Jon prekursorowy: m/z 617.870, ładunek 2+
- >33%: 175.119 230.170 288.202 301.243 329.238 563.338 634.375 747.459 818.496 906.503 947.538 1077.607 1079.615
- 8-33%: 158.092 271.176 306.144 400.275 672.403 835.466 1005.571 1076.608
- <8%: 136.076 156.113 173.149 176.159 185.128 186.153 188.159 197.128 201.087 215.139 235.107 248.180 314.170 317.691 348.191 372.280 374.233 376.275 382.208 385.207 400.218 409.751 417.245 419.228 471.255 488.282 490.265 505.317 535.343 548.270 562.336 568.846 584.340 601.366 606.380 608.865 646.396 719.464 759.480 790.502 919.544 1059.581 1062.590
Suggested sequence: [TMT6plex]-VAYALAEIR
Confidence in the match: firm, 99%
Mods: a TMT 6/10/11-plex tag on the N-terminus | Calculated mass: 1233.7284 Da | Protein: Quaking related 58E-2, isoform A (qkr58E-2, Q9W254) | Observed mass: 1233.725 Da | Residues the ladder does not order: none
Assignments:
m/z 136.076: immonium Y
m/z 158.092: y(1)-NH3
m/z 175.119: y(1)
m/z 185.128: int. AL
m/z 201.087: int. AE
m/z 230.170: whole tag
m/z 235.107: int. AY
m/z 271.176: y(2)-NH3
m/z 288.202: y(2)
m/z 301.243: a(1)
m/z 306.144: int. AYA
m/z 314.170: int. LAE
m/z 329.238: b(1)
m/z 348.191: int. YAL
m/z 372.280: a(2)
m/z 385.207: int. ALAE
m/z 400.218: y(3)-NH3
m/z 400.275: b(2)
m/z 417.245: y(3)
m/z 419.228: int. AYAL
m/z 471.255: y(4)-NH3
m/z 488.282: y(4)
m/z 535.343: a(3)
m/z 563.338: b(3)
m/z 584.340: y(5)-NH3
m/z 601.366: y(5)
m/z 606.380: a(4)
m/z 608.865: prec-H2O++
m/z 634.375: b(4)
m/z 672.403: y(6)
m/z 719.464: a(5)
m/z 747.459: b(5)
m/z 790.502: a(6)
m/z 818.496: b(6)
m/z 835.466: y(7)
m/z 906.503: y(8)
m/z 919.544: a(7)
m/z 947.538: b(7)

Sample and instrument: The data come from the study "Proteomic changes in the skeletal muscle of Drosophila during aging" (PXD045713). Species sampled: Drosophila melanogaster. Recorded for this sample: run type: fraction series; strain: w1118; material: thorax (skeletal muscle), male; mixed conditions: age 1 week and 8 weeks; fraction: 2. Protease: trypsin. The instrument was Orbitrap Fusion, and the fragmentation method was HCD.